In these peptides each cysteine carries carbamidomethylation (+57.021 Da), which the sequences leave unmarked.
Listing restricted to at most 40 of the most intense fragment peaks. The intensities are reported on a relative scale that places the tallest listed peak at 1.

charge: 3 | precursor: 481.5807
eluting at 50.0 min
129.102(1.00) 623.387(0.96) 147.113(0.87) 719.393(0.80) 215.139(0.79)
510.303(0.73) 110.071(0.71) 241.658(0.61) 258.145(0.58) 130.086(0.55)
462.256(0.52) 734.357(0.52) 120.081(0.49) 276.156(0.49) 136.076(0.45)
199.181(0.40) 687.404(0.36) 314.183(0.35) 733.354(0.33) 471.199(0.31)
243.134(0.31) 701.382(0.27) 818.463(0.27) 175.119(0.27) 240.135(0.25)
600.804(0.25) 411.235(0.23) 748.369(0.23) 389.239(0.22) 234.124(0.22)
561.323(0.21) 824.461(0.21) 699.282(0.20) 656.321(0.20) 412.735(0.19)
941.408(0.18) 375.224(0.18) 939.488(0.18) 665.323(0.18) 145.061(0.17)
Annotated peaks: 147.113 [y1 +K], 276.156 [y2 +E], 389.239 [y3 +L], 687.404 [y6 +GQI], 824.461 [y7 +H], 412.735 [y7++], 939.488 [y8 +D], 600.804 [y10++ +NF], 665.323 [y11++ +E], 243.134 [b2 +LE], 941.408 [b8], 129.102 [y1-H2O], 130.086 [y1-NH3], 258.145 [y2-H2O], 656.321 [y11-H2O++], 215.139 [a2], 110.071 [imm H], 120.081 [imm F]
Candidate: LENFDHGQILEK (prob. 99%)
Monoisotopic mass: 1441.7201 Da
Mass error: +0.1 ppm
Matched intensity: 48%
Bonds covered: 9 of 11
Likely co-fragmented peptide: KGQPVLVGTVSVEK (3+), giving 314.183 [b3], 375.224 [y3], 411.235 [b4], 462.256 [y4], 510.303 [b5], 561.323 [y5], 623.387 [b6], 719.393 [y7], 818.463 [y8]

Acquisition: The protease used was trypsin. The instrument was Orbitrap Exploris 480, and the fragmentation method was HCD.